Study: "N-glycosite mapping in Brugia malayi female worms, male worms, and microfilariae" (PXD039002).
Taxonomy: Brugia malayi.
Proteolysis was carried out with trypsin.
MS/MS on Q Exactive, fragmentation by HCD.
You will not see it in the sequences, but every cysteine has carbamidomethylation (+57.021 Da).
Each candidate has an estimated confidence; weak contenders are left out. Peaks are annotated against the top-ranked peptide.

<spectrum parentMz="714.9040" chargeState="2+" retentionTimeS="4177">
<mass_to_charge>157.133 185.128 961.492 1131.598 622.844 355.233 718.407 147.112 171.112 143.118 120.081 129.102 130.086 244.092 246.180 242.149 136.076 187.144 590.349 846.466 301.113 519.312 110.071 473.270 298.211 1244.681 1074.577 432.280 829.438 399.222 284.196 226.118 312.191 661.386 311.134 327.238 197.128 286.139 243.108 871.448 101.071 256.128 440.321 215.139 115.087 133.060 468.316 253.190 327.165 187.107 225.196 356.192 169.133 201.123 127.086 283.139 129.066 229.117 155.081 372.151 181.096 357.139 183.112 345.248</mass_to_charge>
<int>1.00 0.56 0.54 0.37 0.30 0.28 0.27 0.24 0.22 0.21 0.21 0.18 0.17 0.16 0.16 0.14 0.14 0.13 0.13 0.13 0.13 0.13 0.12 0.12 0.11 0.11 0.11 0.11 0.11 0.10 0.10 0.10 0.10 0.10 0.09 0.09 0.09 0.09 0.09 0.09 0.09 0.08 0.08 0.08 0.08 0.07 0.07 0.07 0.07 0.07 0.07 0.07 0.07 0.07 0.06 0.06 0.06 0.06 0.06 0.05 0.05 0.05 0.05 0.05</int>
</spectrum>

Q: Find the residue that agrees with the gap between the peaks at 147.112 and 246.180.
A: Difference 99.068, in line with valine (V) (residue mass 99.068).

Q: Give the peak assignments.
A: 147.112 [y1 +K], 246.180 [y2 +V], 345.248 [y3 +V], 432.280 [y4 +S], 519.312 [y5 +S], 590.349 [y6 +A], 661.386 [y7 +A], 718.407 [y8 +G], 846.466 [y9 +Q], 961.492 [y10 +D], 1074.577 [y11 +I], 1131.598 [y12 +G], 1244.681 [y13 +L], 622.844 [y13++], 185.128 [b2 +AI], 298.211 [b3 +L], 355.233 [b4 +G], 468.316 [b5 +I], 129.102 [y1-H2O], 130.086 [y1-NH3], 327.238 [y3-H2O], 829.438 [y9-NH3], 157.133 [a2], 440.321 [a5], 129.066 [int(GA)], 143.118 [int(LG-CO)], 171.112 [int(LG)], 187.107 [int(SV)], 201.123 [int(ID-CO)], 229.117 [int(ID)], 244.092 [int(DQ)], 284.196 [int(ILG)], 286.139 [int(GID)], 301.113 [int(DQG)], 372.151 [int(DQGA)], 399.222 [int(LGID)], 101.071 [immonium Q]

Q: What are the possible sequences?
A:
#1 AILGIDQGAASSVVK [high]